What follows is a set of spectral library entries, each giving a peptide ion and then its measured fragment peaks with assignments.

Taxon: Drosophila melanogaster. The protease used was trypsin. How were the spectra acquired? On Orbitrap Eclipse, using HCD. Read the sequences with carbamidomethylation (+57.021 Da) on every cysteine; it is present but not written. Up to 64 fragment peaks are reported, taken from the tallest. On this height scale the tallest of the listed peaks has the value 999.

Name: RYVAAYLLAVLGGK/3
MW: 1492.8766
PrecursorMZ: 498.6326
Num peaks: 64
129.102 117 y1-H2O
130.065 58
131.070 77
133.086 420
136.075 455 immonium Y
143.107 62
143.117 48 int. VA-CO
145.064 244
147.080 46
147.112 75 y1
148.039 98
155.070 115
161.060 52
161.132 74
171.101 45
171.112 67 int. VA
173.128 64
175.119 40
177.111 110
179.143 48
181.616 70
185.128 79 int. LA
187.133 65
199.097 57
199.133 218
199.180 75
201.124 39
204.135 70 y2
212.201 485
223.169 92
227.201 108
228.134 43 int. LGG
229.143 173
241.179 108
261.156 334 y3
263.325 43
284.197 66 int. LAV
287.150 58
305.161 41
313.156 40
374.240 360 y4
394.149 54
395.231 51
399.202 58
419.235 56 b3
470.239 79
470.282 80
473.308 343 y5
480.277 48
490.279 73 b4
493.178 75
526.415 42
533.320 125 a5
544.344 739 y6
561.313 592 b5
565.331 43
657.428 570 y7
696.383 258 a6
724.376 999 b6
770.512 164 y8
809.465 172 a7
837.459 675 b7
950.544 60 b8
1299.582 48
Reliability: very high